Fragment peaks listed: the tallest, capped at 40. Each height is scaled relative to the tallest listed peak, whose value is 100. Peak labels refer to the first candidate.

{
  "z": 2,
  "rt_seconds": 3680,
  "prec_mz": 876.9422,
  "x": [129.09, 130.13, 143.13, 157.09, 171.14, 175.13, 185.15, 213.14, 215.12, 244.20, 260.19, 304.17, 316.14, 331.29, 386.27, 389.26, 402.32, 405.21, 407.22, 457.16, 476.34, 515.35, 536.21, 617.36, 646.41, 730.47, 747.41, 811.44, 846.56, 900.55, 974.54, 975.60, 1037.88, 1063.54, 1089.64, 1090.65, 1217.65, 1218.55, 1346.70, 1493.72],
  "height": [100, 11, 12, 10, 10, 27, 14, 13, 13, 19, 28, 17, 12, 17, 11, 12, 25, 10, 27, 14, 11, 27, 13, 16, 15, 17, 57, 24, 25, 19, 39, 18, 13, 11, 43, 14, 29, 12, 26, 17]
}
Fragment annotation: y1-H2O+ = 157.09; y1+ = 175.13; b2+ = 260.19; y3+ = 331.29; b3-H2O+ = 389.26; y4+ = 402.32; b3+ = 407.22; y5+ = 515.35; b4+ = 536.21; y6+ = 646.41; y7-NH3+ = 730.47; y7+ = 747.41; y14++ = 811.44; y8+ = 846.56; y9+ = 974.54; y9+ isotope = 975.60; y10+ = 1089.64; y10+ isotope = 1090.65; y11+ = 1217.65; y11+ isotope = 1218.55; y12+ = 1346.70; y13+ = 1493.72
Proposed sequence: MKFEQDQVTMLAGVR
How sure: secure, 99%
Lower-ranked matches: none found
PTMs: none; Error: -0.0 ppm; Taxon: Mycolicibacterium smegmatis; Precursor neutral mass: 1751.870 Da; Order taken from the database: G13-V14

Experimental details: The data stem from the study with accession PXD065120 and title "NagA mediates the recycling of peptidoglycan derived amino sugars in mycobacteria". Species: Mycolicibacterium smegmatis. Conditions of this sample: material: whole cells; medium: Middlebrook 7H9; time: mid-exponential phase (OD600 0.8); genotype: wild type. Proteolysis: trypsin. Recorded on Orbitrap Fusion. MS2 resolution: low (0.5 m/z tolerance).